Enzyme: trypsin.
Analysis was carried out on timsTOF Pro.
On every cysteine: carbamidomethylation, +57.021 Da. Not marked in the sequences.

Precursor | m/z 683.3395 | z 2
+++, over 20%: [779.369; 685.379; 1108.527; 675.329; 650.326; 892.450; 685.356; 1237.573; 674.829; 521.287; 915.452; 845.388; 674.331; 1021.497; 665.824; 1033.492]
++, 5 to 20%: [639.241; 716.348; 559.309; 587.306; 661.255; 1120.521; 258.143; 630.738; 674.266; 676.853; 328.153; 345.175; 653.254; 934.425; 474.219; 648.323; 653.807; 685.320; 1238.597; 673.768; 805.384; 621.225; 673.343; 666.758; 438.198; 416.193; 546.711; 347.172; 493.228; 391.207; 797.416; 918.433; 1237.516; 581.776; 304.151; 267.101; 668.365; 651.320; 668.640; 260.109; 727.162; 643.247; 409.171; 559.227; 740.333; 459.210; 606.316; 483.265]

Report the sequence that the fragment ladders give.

Precursor neutral mass is 1364.664 Da (m/z 683.3395, charge state 2+).

y fragments, read from the C-terminus, starting with one water and one proton (19.018):
y ion 521.287: +502.269 = unidentified residues
y ion 650.326: +129.039 = E
y ion 779.369: +129.043 = E
y ion 892.450: +113.081 = L/I
y ion 1021.497: +129.047 = E
y ion 1108.527: +87.030 = S
y ion 1237.573: +129.046 = E
From the final y ion to the full peptide (MH+): 128.10 = K

Reading from the N-terminal end, the b series starts at a proton (1.007):
b2 258.143: +257.136 = a mass that would fit A + W, or E + K, or R + T
b3 345.175: +87.032 = S
b4 474.219: +129.044 = E
b5 587.306: +113.087 = L/I
b6 716.348: +129.042 = E
b7 845.388: +129.040 = E
Step from the last b ion to MH+ less water: 502.27 = unidentified residues

These singly charged ions give only part of the sequence: KESELEE{502.269}. Read L as L or I.

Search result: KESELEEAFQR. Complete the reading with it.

The gap of 502.269 is AFQR, calculated 502.265.
Calculated mass 1364.657 Da; observed 1364.664 Da.

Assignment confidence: secure, 99%
Peak identities:
* 258.143 = b2
* 328.153 = b3-NH3
* 345.175 = b3
* 347.172 = internal AFQ
* 459.210 = internal ESEL
* 474.219 = b4
* 521.287 = y4
* 559.309 = a5
* 587.306 = b5
* 650.326 = y5
* 674.331 = precursor-H2O++
* 674.829 = precursor-NH3++
* 675.329 = precursor-NH3++ iso1
* 716.348 = b6
* 779.369 = y6
* 845.388 = b7
* 892.450 = y7
* 1021.497 = y8
* 1108.527 = y9
* 1237.573 = y10